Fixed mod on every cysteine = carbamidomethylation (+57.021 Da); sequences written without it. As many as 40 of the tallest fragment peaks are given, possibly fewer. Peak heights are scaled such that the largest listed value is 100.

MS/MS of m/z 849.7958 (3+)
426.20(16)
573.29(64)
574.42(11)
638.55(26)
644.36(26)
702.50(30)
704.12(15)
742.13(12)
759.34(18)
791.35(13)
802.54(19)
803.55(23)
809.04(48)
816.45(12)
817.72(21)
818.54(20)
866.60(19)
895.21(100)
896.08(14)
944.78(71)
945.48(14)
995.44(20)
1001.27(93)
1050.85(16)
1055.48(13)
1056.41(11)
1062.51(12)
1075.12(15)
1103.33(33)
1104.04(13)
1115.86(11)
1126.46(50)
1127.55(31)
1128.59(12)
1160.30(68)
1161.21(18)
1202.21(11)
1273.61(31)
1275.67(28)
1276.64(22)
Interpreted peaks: 803.55 (y7), 1275.67 (y11), 638.55 (y11^2+), 702.50 (y12^2+ +K), 802.54 (y14^2+ +SL), 866.60 (y16^2+ +GA), 895.21 (y17^2+ +G), 944.78 (y18^2+ +V), 1001.27 (y19^2+ +L), 1103.33 (y21^2+ +GF), 1160.30 (y22^2+ +N), 816.45 (b8), 573.29 (b12^2+), 1050.85 (b20^2+), 759.34 (b7 or y13^2+), 1276.64 (y11 iso1)
Sequence: DINGFLVGGASLKPEFVEIIEATK (fairly high, 90%)
PTMs: none
Elemental formula: C117H187N27O36
Mass error: +0.9 ppm
Intensity explained: 58%
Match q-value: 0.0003
Observed mass: 2546.366 Da

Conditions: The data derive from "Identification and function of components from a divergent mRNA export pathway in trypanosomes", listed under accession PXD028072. The sample was taken from Trypanosoma cruzi Dm28c. The study looks for protein interactors of the mRNA export factors TcSub2 and TceIF4AIII in Trypanosoma cruzi, to find new parts of the trypanosome mRNA maturation and export machinery. Each bait purification is paired with a wild-type control purification. Protease for the digest: trypsin. Tandem mass spectra were obtained on LTQ Orbitrap XL ETD. Fragment tolerance: 0.5 m/z.